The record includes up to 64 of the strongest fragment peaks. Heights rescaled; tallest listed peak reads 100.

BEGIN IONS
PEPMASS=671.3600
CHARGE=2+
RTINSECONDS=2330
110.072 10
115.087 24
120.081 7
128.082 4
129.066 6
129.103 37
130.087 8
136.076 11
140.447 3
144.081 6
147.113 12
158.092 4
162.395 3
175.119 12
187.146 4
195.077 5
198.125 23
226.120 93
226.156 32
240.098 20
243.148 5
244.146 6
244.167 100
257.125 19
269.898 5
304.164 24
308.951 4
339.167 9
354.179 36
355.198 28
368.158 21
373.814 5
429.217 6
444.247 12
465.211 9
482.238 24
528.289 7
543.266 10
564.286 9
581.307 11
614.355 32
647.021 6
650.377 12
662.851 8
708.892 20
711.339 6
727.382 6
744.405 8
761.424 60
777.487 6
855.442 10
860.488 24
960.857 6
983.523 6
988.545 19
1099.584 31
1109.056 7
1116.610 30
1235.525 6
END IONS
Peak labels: y2 244.167; b2 226.120; y7 761.424; y1-H2O 129.103; b3 354.179; y2-H2O 226.156; y6 614.355; y10-NH3 1099.584; y10 1116.610; y3-H2O 355.198; b4 482.238; y8 860.488; a2 198.125; y9 988.545; int. QQ 257.125; y1 147.113; y4 444.247; b5 581.307; b4-NH3 465.211; b5-NH3 564.286; precursor-NH3++ 662.851; y1-NH3 130.087; imm(F) 120.081
Hits:
1) PQQQVFGLAEPK: high, 90%
PTMs: none; Molecular formula: C61H96N16O18; Mass error: -2.5 ppm; Backbone bonds with an ion: 8 of 11; Residues the ladder does not order: P1-Q2, G7-L8, A9-E10

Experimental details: The sample was taken from Homo sapiens. Fragmented by HCD.